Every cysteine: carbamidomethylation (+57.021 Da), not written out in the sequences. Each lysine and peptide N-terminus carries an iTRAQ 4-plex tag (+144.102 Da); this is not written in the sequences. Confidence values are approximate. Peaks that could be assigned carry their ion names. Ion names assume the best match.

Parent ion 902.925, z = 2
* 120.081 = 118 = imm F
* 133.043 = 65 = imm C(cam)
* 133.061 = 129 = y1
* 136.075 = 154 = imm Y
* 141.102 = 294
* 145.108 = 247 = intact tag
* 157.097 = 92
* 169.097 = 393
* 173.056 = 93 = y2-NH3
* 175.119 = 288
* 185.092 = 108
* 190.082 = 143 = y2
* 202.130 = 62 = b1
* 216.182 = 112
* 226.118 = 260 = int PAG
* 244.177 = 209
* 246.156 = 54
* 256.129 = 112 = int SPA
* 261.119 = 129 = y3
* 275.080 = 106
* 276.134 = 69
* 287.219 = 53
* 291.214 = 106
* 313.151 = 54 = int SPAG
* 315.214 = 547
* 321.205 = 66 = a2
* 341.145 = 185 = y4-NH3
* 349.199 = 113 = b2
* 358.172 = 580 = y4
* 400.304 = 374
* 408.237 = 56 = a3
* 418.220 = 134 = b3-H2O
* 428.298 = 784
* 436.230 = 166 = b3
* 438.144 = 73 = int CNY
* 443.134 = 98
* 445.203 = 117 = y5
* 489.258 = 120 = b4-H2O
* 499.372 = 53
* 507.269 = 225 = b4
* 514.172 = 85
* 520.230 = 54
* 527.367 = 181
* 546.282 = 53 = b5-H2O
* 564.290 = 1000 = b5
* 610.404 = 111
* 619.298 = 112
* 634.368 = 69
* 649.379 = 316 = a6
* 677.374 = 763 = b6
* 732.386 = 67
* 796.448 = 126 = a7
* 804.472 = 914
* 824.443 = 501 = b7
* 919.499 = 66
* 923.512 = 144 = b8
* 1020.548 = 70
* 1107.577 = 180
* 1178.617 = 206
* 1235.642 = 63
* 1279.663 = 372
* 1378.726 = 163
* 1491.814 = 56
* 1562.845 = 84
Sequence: GFSAGLFVCNYSPAGN (99%)
Chemical formula: C78[13C]3H117N20[15N]O24S
Calculated monoisotopic mass: 1803.8372 Da
Matched intensity: 49%
Bonds covered: 13 of 15
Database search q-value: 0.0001
Protein: GLIPR1-like protein 1 (Glipr1l1, Q9DAG6)
Position in protein: 168-183
Neutral mass: 1803.835 Da
Termini: one end was not made by the enzyme
Residues the ladder does not order: C9-Y11

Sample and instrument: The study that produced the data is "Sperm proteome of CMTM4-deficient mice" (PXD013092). Species: Mus musculus. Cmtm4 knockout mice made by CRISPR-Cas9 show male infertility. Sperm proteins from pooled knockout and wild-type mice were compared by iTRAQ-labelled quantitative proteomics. Conditions of this sample: material: sperm; itraq mix: Cmtm4 knockout and wild type. The proteins had been digested by trypsin. The peptides were measured on Q Exactive.